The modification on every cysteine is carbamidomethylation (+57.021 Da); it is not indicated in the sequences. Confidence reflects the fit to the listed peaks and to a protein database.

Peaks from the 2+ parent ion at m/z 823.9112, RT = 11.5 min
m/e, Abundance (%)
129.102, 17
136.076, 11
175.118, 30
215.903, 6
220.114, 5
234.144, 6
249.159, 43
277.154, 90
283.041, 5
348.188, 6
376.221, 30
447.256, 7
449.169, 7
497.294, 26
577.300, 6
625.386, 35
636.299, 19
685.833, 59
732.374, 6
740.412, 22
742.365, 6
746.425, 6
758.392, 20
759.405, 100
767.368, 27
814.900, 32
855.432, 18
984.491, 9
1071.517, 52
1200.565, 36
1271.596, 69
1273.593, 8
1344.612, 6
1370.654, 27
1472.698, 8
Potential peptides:
1. IYVAESEDDKGHKR	secure
Modifications: none
Formula: C70H111N21O25
Theoretical neutral mass: 1645.8060 Da
Error: +1.1 ppm
Cleavages seen: 12 of 13
From protein: Phosrestin-1 (A0A7M7GE38)
Protein positions: 154-167
Species: Nasonia vitripennis
Order not shown by the fragments: G11-H12
Interpreted peaks:
- immonium Y, 136.076
- y1, 175.118
- a2, 249.159
- b2, 277.154
- b3, 376.221
- b4, 447.256
- y4, 497.294
- y5, 625.386
- y11^2, 636.299
- y12^2, 685.833
- y6, 740.412
- y13^2, 767.368
- prec-H2O^2, 814.900
- y7, 855.432
- y8, 984.491
- y9, 1071.517
- y10, 1200.565
- y11, 1271.596
- b12, 1344.612
- y12, 1370.654
- b13, 1472.698

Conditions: Source species: Nasonia vitripennis. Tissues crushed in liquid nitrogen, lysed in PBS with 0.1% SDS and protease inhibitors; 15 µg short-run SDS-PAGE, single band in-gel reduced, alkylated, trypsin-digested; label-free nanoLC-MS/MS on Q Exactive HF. The protease here was trypsin. Note that the instrument was Q Exactive HF.